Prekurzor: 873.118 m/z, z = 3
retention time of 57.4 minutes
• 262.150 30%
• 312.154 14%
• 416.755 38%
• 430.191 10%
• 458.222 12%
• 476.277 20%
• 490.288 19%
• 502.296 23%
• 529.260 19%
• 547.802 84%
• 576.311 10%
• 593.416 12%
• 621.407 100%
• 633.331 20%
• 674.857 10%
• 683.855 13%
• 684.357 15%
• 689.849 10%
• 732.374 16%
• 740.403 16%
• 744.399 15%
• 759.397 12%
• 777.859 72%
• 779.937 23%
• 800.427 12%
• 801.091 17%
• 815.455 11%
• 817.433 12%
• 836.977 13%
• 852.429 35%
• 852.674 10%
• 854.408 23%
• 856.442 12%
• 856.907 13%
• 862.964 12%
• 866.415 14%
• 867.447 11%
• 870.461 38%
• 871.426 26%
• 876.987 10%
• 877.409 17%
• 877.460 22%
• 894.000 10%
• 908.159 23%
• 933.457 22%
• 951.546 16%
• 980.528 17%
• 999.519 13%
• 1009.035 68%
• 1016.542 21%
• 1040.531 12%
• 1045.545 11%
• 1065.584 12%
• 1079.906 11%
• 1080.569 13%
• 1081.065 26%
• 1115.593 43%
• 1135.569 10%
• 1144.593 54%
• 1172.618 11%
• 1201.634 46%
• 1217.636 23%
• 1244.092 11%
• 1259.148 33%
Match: DTLGAEAVNLVAGEKPADVYSGIATR 60%
Assigned peaks: y14++ at 732.374, y16++ at 817.433, y19++ at 980.528, y21++ at 1080.569, y23++ at 1144.593, y24+++ at 801.091, b5 at 458.222, b9 at 871.426, y15-NH3++ at 759.397, b3-H2O at 312.154, precursor-NH3+++ at 867.447, y21++ isotope at 1081.065

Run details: The sample derives from Arabidopsis thaliana. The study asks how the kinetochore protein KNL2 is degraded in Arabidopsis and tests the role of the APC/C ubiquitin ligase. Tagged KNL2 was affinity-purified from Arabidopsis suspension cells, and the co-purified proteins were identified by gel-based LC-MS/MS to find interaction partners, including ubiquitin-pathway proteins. Proteolysis was carried out with trypsin. Mass spectrometer: maXis.